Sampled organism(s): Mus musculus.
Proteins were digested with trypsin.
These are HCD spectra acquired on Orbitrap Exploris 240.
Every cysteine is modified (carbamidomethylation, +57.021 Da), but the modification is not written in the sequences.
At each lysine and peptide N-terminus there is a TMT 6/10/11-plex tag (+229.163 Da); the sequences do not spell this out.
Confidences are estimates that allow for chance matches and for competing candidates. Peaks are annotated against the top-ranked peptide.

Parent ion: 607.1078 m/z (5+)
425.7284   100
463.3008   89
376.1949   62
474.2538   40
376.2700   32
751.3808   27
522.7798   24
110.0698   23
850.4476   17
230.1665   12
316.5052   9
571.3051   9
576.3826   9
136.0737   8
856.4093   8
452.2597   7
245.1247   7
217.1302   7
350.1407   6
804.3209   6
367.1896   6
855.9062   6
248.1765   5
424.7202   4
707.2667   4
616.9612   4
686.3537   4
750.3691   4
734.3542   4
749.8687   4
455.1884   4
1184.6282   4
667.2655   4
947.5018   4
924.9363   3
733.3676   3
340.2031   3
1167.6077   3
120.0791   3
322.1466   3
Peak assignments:
376.27 y1+ +K
463.30 y2+ +S
576.38 y3+ +I
1184.63 y8+
751.38 b4+
376.19 b4++
850.45 b5+ +V
425.73 b5++
947.50 b6+ +P
474.25 b6++
522.78 b7++ +P
571.31 b8++ +P
749.87 b11++ +PME
855.91 b13++ +PD
1167.61 y8-NH3+
733.37 b4-H2O+
734.35 b4-NH3+
367.19 b4-H2O++
217.13 int(PF-CO)
245.12 int(PF)
350.14 int(PDH)
455.19 int(PPME)
667.27 int(PPMEPD)
707.27 int(PMEPDH)
110.07 immonium H
120.08 immonium F
136.07 immonium Y
230.17 whole tag
750.37 b11++ 13C
856.41 b13++ 13C
Candidate sequences:
1) RSYDVPPPPMEPDHPFYSNISK 99%
Mods: only the fixed ones
Molecular formula: C133[13C]8H209N31[15N]2O39S
Calculated mass: 3030.5315 Da
Matched intensity: 91%
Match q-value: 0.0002
From protein: Phosphoglycerate mutase 1 (Pgam1, Q9DBJ1)
Position in protein: 117-138
Observed mass: 3030.503 Da
Residues the ladder does not order: R1-D4, P9-E11, P12-D13, P15-N19